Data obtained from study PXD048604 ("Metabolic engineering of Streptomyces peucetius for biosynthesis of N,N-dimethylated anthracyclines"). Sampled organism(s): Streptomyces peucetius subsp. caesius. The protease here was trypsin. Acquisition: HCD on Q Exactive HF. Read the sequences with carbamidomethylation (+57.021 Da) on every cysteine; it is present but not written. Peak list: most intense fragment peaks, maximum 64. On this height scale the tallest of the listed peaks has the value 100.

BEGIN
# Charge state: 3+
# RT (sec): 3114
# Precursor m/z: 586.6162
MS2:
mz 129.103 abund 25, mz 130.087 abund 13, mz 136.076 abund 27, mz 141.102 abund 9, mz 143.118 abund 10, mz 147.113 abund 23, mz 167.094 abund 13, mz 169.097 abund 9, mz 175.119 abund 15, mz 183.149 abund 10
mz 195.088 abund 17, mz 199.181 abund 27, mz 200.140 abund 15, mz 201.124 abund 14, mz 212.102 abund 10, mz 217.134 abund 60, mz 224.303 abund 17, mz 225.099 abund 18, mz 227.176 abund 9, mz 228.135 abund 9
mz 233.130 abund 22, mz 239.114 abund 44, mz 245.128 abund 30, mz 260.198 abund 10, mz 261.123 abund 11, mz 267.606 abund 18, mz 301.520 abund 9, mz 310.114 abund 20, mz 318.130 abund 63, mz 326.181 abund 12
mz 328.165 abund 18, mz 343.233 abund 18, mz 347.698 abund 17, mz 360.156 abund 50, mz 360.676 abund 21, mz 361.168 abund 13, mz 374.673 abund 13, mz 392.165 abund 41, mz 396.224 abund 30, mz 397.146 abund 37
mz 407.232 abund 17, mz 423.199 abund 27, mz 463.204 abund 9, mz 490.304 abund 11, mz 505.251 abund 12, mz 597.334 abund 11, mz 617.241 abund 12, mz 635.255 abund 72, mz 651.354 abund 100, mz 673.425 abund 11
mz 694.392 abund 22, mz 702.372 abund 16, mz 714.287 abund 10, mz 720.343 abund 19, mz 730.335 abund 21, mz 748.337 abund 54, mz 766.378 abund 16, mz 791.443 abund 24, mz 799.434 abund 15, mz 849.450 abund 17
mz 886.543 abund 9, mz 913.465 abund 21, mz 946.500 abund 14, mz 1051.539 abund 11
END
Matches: {"THSHGDLPFDPFM(ox)IK": "99%"}
Calculated monoisotopic mass: 1756.8243 Da
Share of listed intensity explained: 54%
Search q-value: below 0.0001
From protein: DUF6421 family protein (OGH68_04270, A0ABY6I411)
Residues: 256-270
Taxon: Streptomyces peucetius
Residues whose order the peaks leave open: T1-H2, S3-H4, G5-D6, P11-F12
Fragment ions: 651.354 y5 | 635.255 b6 | 318.130 b6^2 | 748.337 b7 | 360.156 internal PFD | 239.114 b2 | 392.165 internal PFM(ox) | 397.146 internal SHGD | 423.199 b8^2 | 129.103 y1-H2O | 147.113 y1 | 310.114 internal HGD | 720.343 a7 | 343.233 y3-CH4SO | 849.450 y7-CH4SO | 407.232 y3 | 766.378 y6 | 946.500 y8-CH4SO | 374.673 b7^2 | 130.087 y1-NH3 | 617.241 b6-H2O | 326.181 y5^2 | 505.251 internal PFM(ox)I | 490.304 y4-CH4SO | 260.198 y2 | 463.204 b4